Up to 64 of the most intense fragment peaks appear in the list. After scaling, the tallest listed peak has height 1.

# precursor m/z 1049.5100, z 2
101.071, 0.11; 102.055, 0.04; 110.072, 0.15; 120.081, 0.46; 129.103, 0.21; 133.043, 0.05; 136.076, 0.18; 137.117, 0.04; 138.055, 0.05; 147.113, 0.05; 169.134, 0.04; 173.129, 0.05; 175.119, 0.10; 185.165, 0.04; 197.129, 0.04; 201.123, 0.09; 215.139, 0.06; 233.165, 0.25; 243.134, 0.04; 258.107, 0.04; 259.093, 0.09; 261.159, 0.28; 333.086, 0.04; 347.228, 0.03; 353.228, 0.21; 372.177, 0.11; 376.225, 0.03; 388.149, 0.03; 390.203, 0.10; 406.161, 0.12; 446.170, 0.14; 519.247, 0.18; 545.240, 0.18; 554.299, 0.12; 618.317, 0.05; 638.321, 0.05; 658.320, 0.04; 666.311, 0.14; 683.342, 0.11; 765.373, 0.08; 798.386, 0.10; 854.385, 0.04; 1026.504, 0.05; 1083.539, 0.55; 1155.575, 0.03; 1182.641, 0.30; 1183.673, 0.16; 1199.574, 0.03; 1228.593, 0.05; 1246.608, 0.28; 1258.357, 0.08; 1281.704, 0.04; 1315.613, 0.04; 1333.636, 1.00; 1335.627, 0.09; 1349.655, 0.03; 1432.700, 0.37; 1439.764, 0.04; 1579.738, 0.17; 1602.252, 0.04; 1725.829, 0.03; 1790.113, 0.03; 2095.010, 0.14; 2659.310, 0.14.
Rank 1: FLEEFVSYGTEIESNPTK[+8.0142]
Chance of being right: 0.99
Formula: C89[13C]6H140N18[15N]2O33 | Calculated monoisotopic mass: 2097.0034 Da | Mass error: +1.0 ppm | Bonds covered: 11 of 17 | Neutral mass: 2097.005 Da | Residues the ladder does not order: F1-L2, T10-I12, S14-N15, P16-K18
Labelled peaks:
101.071, 0.11 unassigned; 102.055, 0.04 imm. E; 110.072, 0.15 unassigned; 120.081, 0.46 imm. F; 129.103, 0.21 unassigned; 133.043, 0.05 unassigned; 136.076, 0.18 imm. Y; 137.117, 0.04 y1-H2O+; 138.055, 0.05 unassigned; 147.113, 0.05 unassigned; 169.134, 0.04 unassigned; 173.129, 0.05 unassigned; 175.119, 0.10 unassigned; 185.165, 0.04 unassigned; 197.129, 0.04 unassigned; 201.123, 0.09 unassigned; 215.139, 0.06 internal LE-CO; 233.165, 0.25 a2+; 243.134, 0.04 internal LE; 258.107, 0.04 unassigned; 259.093, 0.09 internal EE; 261.159, 0.28 b2+; 333.086, 0.04 unassigned; 347.228, 0.03 unassigned; 353.228, 0.21 y3+; 372.177, 0.11 internal LEE; 376.225, 0.03 unassigned; 388.149, 0.03 internal EEF-H2O; 390.203, 0.10 b3+; 406.161, 0.12 internal EEF; 446.170, 0.14 unassigned; 519.247, 0.18 b4+; 545.240, 0.18 unassigned; 554.299, 0.12 y5+; 618.317, 0.05 unassigned; 638.321, 0.05 a5+; 658.320, 0.04 y12-H2O++; 666.311, 0.14 b5+; 683.342, 0.11 y6+; 765.373, 0.08 b6+; 798.386, 0.10 unassigned; 854.385, 0.04 unassigned; 1026.504, 0.05 y9+; 1083.539, 0.55 y10+; 1155.575, 0.03 unassigned; 1182.641, 0.30 unassigned; 1183.673, 0.16 unassigned; 1199.574, 0.03 unassigned; 1228.593, 0.05 y11-H2O+; 1246.608, 0.28 y11+; 1258.357, 0.08 unassigned; 1281.704, 0.04 unassigned; 1315.613, 0.04 y12-H2O+; 1333.636, 1.00 y12+; 1335.627, 0.09 unassigned; 1349.655, 0.03 unassigned; 1432.700, 0.37 y13+; 1439.764, 0.04 unassigned; 1579.738, 0.17 unassigned; 1602.252, 0.04 unassigned; 1725.829, 0.03 unassigned; 1790.113, 0.03 unassigned; 2095.010, 0.14 unassigned; 2659.310, 0.14 unassigned.

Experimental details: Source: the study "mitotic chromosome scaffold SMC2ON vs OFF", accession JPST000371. The sample analysed here came from Gallus gallus. Conditions of this sample: material: mitotic chromosome scaffold; silac mix: SMC2 on versus SMC2 off. Protein cleavage by trypsin. The spectra were recorded on LTQ Orbitrap Velos.